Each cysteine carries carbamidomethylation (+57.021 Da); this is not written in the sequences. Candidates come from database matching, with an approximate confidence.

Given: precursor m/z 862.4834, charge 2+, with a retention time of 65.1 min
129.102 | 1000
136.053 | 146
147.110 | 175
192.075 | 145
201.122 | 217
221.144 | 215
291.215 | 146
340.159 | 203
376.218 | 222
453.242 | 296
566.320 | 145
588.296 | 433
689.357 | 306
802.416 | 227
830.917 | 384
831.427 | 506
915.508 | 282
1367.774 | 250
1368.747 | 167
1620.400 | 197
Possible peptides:
1. DLKPQNILLTPDGTAK (0.90)
Modifications: none | Theoretical neutral mass: 1722.9516 Da | Explained intensity: 61% | Bond coverage: 6 of 15 | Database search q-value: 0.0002 | Precursor neutral mass: 1722.952 Da | Stretches of unproven order: D1-K3, P4-I7, P11-D12, G13-K16
Fragment assignments:
376.218 → y4
588.296 → y6
689.357 → y7
802.416 → y8
915.508 → y9
1367.774 → y13
129.102 → y1-H2O
201.122 → a2
340.159 → int PQN
453.242 → int PQNI

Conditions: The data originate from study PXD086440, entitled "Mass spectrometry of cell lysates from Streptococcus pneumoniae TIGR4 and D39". Species in the dataset: Streptococcus pneumoniae TIGR4 and Streptococcus pneumoniae D39. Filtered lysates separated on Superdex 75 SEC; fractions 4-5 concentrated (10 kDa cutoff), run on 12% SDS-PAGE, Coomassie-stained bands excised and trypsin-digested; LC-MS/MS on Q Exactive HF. Conditions of this sample: strain: TIGR4; genotype: wild type; material: cell lysate; extract: size-exclusion fractions 4-5, >10 kDa, SDS-PAGE band. Enzyme used for proteolysis: trypsin. Instrument used: Q Exactive HF.